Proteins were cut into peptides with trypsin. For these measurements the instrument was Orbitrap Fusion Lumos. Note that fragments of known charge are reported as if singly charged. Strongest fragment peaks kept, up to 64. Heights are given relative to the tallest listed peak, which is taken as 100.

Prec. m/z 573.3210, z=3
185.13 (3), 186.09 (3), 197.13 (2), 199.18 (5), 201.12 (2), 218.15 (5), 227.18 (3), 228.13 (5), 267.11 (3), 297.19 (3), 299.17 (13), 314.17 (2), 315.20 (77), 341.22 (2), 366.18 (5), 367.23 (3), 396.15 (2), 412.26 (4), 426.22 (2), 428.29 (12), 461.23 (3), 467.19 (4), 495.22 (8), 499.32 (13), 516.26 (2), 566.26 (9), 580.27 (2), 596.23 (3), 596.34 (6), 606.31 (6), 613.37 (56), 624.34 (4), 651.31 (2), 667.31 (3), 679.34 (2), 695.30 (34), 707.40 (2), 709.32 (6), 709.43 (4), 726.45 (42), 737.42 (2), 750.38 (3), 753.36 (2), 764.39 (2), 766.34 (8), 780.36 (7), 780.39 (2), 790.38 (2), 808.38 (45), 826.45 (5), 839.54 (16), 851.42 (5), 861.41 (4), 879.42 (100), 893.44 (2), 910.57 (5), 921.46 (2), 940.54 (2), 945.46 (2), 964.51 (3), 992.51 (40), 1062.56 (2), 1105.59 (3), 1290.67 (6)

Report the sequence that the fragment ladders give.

The precursor is at m/z 573.3210, its charge is 3+, and its neutral mass is 1716.941 Da.

y-ion ladder, read starting at the C-terminus, from H2O plus a proton (19.018):
y2 218.15: +199.13 = a mass that would fit A + K
y3 315.20: +97.05 = P
y4 428.29: +113.09 = L/I
y5 499.32: +71.03 = A
y6 613.37: +114.05 = N
y7 726.45: +113.08 = L/I
y8 839.54: +113.09 = L/I
y9 910.57: +71.03 = A
Between the last y ion and the whole peptide (MH+): 807.38 = a stretch of undetermined residues

b series (read from the N-terminus; start 1.007, a proton):
b 366.18: +365.17 = a stretch of undetermined residues
b 495.22: +129.04 = E
b 566.26: +71.04 = A
b 695.30: +129.04 = E
b 808.38: +113.08 = L/I
b 879.42: +71.04 = A
b 992.51: +113.09 = L/I
b 1105.59: +113.08 = L/I
b 1290.67: +185.08 = a mass that would fit A + N, or G + Q

Combined: <gap 365.17>EAELALLNALP<gap 199.13>. These steps give only the mass of each gap. L = Leu or Ile.

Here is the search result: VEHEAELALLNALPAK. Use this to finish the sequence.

- VEH: calculated 365.170, observed 365.17
- AK: calculated 199.132, observed 199.13
Peptide mass: 1716.941 Da (calculated).

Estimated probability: 0.99
Fragment ions: b8 (879.42) | y3 (315.20) | y6 (613.37) | b7 (808.38) | y7 (726.45) | b9 (992.51) | b6 (695.30) | y8 (839.54) | y5 (499.32) | int LNA (299.17) | y4 (428.29) | b5 (566.26) | b4 (495.22) | b12 (1290.67) | y6-NH3 (596.34) | int LN (228.13) | int LL-CO (199.18) | y9 (910.57) | y2 (218.15) | a8 (851.42) | b3 (366.18) | b8-H2O (861.41) | int ALLN (412.26) | y7-NH3 (709.43) | int EHEA (467.19) | int EH (267.11) | b10 (1105.59) | int LA (185.13) | a6 (667.31) | y3-H2O (297.19) | int NA (186.09) | int LL (227.18) | a9 (964.51) | a2 (201.12) | a7 (780.39) | int LLN (341.22) | int AEL (314.17) | b7-H2O (790.38) | int EHE (396.15)